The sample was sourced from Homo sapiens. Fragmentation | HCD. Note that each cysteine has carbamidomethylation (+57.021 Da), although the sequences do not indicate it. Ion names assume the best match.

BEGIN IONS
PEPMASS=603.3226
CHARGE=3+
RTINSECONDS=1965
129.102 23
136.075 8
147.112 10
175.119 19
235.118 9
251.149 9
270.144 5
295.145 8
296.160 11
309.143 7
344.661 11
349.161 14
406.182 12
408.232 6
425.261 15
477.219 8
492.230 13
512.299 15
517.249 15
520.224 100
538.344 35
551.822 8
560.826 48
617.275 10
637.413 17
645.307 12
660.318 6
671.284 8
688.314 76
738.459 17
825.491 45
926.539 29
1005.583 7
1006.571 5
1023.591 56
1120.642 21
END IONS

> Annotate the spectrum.
y1 +R = 175.119, y3 +HI = 425.261, y4 +I = 538.344, y5 +V = 637.413, y6 +T = 738.459, y7 +S = 825.491, y8 +T = 926.539, y9 +P = 1023.591, y9²⁺ = 512.299, y10 +P = 1120.642, y10²⁺ = 560.826, b4 = 406.182, b5 +N = 520.224, b6 +P = 617.275, b6²⁺ = 309.143, b7 +A = 688.314, b7²⁺ = 344.661, y3-NH3 = 408.232, y9-H2O = 1005.583, y9-NH3 = 1006.571, y10-H2O²⁺ = 551.822, b7-NH3 = 671.284, a5 = 492.230, a7 = 660.318, internal PH = 235.118, internal IH = 251.149, internal PPT = 296.160, internal PHN = 349.161, internal PHNPA = 517.249

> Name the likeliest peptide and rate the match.
[+43.0058]-GAPHNPAPPTSTVIHIR [confident, 99%]

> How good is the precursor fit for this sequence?
Using the theoretical m/z of 603.3236, one obtains an error of -1.6 ppm.

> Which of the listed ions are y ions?
y1, y3, y4, y5, y6, y7, y8, y9 and y10.

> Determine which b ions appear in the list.
b4, b5, b6 and b7.

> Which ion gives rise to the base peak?
m/z: 520.224 | Ion: b5 | Description: the first 5 residues (GAPHN), charge 1+